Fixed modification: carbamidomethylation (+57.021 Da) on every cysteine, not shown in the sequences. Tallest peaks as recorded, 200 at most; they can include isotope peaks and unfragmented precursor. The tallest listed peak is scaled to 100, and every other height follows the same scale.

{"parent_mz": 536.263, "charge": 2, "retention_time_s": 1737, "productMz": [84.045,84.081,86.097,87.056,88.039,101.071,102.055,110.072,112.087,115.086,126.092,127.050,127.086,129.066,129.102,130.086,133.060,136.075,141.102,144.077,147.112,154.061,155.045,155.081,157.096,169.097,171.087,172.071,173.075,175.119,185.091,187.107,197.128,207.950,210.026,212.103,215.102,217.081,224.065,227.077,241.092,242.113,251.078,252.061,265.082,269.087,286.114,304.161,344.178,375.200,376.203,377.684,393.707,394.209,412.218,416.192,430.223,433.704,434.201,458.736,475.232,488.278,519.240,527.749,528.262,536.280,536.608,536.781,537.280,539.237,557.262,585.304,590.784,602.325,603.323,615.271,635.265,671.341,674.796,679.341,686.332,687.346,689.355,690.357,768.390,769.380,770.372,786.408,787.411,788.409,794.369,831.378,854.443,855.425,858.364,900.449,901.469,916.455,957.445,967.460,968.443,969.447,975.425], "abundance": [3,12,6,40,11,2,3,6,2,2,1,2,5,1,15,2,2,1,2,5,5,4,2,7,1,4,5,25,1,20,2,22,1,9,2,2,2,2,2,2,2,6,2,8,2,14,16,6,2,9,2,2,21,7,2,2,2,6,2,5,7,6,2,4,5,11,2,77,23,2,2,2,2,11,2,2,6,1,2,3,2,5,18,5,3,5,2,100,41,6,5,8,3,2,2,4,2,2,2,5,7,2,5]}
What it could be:
1. NGNPSNLAER, 0.99
PTMs: none | Molecular formula: C42H70N16O17 | Bonds covered: 8 of 9 | Protein match: WXG100 family type VII secretion target (RAM_03740, A0A9R0U677) | Protein positions: 297-306 | Neutral mass: 1070.511 Da
Marked peaks: 786.408 [y7] | 787.411 [y7 M+1] | 87.056 [a1] | 172.071 [b2] | 393.707 [y7^2+] | 175.119 [y1] | 689.355 [y6] | 286.114 [b3] | 269.087 [b3-17] | 602.325 [y5] | 375.200 [y3] | 394.209 [y7^2+ M+1] | 488.278 [y4] | 788.409 [y7 M+2] | 304.161 [y2] | 86.097 [immonium L/I] | 690.357 [y6 M+1] | 769.380 [y7-17] | 144.077 [a2] | 900.449 [y8] | 154.061 [b2-18] | 527.749 [precursor-17^2+] | 102.055 [immonium E] | 84.045 [immonium E-18] | 768.390 [y7-18] | 155.045 [b2-17] | 412.218 [int. PSNL] | 112.087 [immonium R-17] | 376.203 [y3 M+1] | 185.091 [int. PS] | 212.103 [int. NP] | 585.304 [y5-17] | 603.323 [y5 M+1] | 671.341 [y6-18] | 157.096 [int. PS-28] | 173.075 [b2 M+1]

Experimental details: Taxonomy: Amycolatopsis mediterranei S699. Sample conditions: material: cells. Proteolytic enzyme: trypsin. Acquired on Q Exactive.